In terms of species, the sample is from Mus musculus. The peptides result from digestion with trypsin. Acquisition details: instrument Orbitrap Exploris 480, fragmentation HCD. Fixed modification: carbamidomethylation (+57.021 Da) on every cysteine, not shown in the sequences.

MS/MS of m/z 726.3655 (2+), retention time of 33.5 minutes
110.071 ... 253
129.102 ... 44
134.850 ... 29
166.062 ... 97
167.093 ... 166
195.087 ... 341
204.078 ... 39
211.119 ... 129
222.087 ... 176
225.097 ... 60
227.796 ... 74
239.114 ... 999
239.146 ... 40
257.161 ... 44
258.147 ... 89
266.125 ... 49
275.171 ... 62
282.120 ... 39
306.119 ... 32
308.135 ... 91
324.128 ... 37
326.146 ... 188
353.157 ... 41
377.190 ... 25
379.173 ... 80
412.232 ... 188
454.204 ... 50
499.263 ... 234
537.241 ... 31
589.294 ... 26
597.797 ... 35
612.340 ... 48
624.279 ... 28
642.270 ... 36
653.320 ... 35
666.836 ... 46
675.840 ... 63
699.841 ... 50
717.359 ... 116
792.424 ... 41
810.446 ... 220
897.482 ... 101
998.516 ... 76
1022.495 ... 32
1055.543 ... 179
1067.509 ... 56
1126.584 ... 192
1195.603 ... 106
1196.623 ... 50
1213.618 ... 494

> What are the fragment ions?
m/z 275.171: y2 +QK
m/z 412.232: y3 +H
m/z 499.263: y4 +S
m/z 612.340: y5 +I
m/z 810.446: y7 +PT
m/z 897.482: y8 +S
m/z 998.516: y9 +T
m/z 1055.543: y10 +G
m/z 1126.584: y11 +A
m/z 1213.618: y12 +S
m/z 675.840: y13 2+ +H
m/z 239.114: b2 +TH
m/z 326.146: b3 +S
m/z 454.204: b5 +AG
m/z 653.320: b13 2+
m/z 129.102: y1-H2O
m/z 257.161: y2-H2O
m/z 258.147: y2-NH3
m/z 792.424: y7-H2O
m/z 1195.603: y12-H2O
m/z 666.836: y13-H2O 2+
m/z 308.135: b3-H2O
m/z 379.173: b4-H2O
m/z 537.241: b6-H2O
m/z 624.279: b7-H2O
m/z 1022.495: b11-H2O
m/z 211.119: a2
m/z 717.359: precursor-H2O 2+
m/z 225.097: internal HS
m/z 266.125: internal HQ
m/z 353.157: internal SHQ
m/z 110.071: imm(H)

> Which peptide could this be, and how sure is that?
1. THSAGTSPTISHQK - 99%

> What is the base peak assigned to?
That's b2 at m/z 239.114, in other words the first 2 residues (TH), charge 1+.